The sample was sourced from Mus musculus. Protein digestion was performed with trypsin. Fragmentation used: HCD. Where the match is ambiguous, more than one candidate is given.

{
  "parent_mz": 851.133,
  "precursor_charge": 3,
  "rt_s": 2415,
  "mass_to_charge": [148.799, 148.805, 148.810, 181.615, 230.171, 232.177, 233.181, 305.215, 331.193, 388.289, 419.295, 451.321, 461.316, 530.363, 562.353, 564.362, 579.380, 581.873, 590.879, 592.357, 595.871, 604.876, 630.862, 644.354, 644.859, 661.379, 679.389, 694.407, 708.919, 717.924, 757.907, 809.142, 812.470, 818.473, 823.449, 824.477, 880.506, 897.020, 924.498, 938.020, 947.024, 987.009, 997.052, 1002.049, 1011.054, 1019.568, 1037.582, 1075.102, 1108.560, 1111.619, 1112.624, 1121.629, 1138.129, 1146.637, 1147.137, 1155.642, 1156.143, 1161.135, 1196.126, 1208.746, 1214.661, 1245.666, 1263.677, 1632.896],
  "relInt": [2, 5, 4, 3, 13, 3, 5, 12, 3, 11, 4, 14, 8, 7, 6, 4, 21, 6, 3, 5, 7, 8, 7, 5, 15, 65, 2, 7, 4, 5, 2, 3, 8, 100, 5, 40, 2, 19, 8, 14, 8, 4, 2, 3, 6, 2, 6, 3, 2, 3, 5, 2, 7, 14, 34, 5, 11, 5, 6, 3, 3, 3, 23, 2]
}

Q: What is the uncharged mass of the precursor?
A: 2550.377 Da. Working: subtract the proton mass 1.00728 from the m/z, then multiply by 3.

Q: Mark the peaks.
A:
y1: 451.321
y2: 579.380
y3: 694.407
y4: 823.449
y5: 924.498
y6: 1037.582
y8: 1263.677
y10(2+): 897.020
b1: 461.316
b2: 592.357
b5(2+): 644.859
b7(2+): 757.907
b11(2+): 987.009
y2-NH3: 562.353
y6-H2O: 1019.568
y8-H2O: 1245.666
y12-H3PO4(2+): 997.052
b3-H3PO4: 661.379
b3-H3PO4(2+): 331.193
b5-H3PO4(2+): 595.871
b7-H3PO4(2+): 708.919
b10-H3PO4(2+): 880.506
b11-H3PO4(2+): 938.020
b12-H3PO4(2+): 1002.049
a2: 564.362
p-H3PO4(3+): 818.473
int PK(+304.21): 530.363
tag ion: 305.215

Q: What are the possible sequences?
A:
#1 (+304.21)-RMS(+79.97)PK(+304.21)PELTEDQK(+304.21) [0.99]

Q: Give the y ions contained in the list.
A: y1, y2, y3, y4, y5, y6, y8 and y10.

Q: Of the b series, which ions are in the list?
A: b1, b2, b5, b7 and b11.

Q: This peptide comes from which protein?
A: Centrin-2 (Cetn2, Q9R1K9), residues 18 to 30.

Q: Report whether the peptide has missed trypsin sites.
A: 1, namely after R1.